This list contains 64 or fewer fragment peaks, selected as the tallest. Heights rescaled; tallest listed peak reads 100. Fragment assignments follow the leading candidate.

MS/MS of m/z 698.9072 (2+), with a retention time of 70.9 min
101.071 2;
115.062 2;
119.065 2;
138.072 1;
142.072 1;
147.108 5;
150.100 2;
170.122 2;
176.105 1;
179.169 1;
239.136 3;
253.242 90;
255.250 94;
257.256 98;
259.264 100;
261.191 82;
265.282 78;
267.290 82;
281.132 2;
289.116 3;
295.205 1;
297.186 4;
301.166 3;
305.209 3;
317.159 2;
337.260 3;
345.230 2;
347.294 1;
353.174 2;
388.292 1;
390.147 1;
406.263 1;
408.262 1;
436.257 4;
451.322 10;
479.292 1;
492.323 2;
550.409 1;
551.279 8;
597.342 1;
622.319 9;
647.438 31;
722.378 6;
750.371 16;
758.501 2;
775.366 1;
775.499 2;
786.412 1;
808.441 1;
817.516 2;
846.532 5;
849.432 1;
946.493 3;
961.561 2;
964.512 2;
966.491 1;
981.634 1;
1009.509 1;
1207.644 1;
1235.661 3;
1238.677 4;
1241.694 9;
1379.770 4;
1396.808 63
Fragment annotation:
101.071	Imm-Q
408.262	a1
436.257	b1
451.322	y1
551.279	b2
622.319	b3
647.438	y3
722.378	a4
750.371	b4
775.499	y4
846.532	y5
946.493	b6
961.561	y6
1396.808	precursor
Likeliest peptide: [+304.2071]-MDAQPVK[+304.2071] (probable)
Chemical formula: C49[13C]14H107N11[15N]4O17S
Calculated monoisotopic mass: 1395.8041 Da
Precursor mass error: -3.1 ppm
Share of listed intensity explained: 19%
Cleavages seen: 5 of 6
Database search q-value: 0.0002
Protein match: Deoxyhypusine synthase (Dhps, G3HCV7)
Taxon: Cricetulus griseus
Observed mass: 1395.800 Da
Order not shown by the fragments: P5-V6

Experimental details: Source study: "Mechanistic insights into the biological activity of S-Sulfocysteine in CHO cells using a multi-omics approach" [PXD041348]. Sampled organism(s): Cricetulus griseus. Sample conditions: run type: fraction series; strain: CHO-K1 GS; material: cells; extract: tryptic peptides, high pH reversed-phase fraction; fraction: fraction 3. Digest: trypsin. Measured on timsTOF Pro.